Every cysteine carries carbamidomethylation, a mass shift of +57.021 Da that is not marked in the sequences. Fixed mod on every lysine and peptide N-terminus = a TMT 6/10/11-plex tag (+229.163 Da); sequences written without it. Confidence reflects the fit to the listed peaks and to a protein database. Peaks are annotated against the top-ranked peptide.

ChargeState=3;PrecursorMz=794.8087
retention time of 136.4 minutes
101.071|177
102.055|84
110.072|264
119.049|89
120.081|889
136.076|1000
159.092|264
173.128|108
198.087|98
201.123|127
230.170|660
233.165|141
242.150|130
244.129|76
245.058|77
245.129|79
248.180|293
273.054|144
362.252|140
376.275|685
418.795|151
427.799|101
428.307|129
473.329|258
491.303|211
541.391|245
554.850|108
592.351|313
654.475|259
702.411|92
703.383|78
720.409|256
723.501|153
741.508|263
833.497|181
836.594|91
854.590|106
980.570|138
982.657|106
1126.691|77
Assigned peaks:
  376.275 y1
  491.303 y2
  592.351 y3
  720.409 y4
  833.497 y5
  980.570 y6
  428.307 b2
  541.391 b3
  654.475 b4
  741.508 b5
  854.590 b6
  982.657 b7
  703.383 y4-NH3
  723.501 b5-H2O
  173.128 internal IS-CO
  201.123 internal IS
  242.150 internal LQ
  101.071 Imm-Q
  120.081 Imm-F
  136.076 Imm-Y
  230.170 intact tag
Likeliest peptide: VVLISLQSGYLFIQTDK, near certain
Mods: only the fixed ones
Formula: C106[13C]8H186N22[15N]2O30
Calculated mass: 2381.3976 Da
Mass error: +2.8 ppm
Backbone bonds with an ion: 12 of 16
Protein: Complement C3 (C3, Q2UVX4)
Measured neutral mass: 2381.404 Da
Stretches of unproven order: V1-V2, S8-L11

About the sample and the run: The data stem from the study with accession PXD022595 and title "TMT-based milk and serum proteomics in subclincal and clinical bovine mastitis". The sample material stems from Bos taurus. Recorded for this sample: material: serum. The digest was prepared with trypsin. Mass spectrometer used: Q Exactive.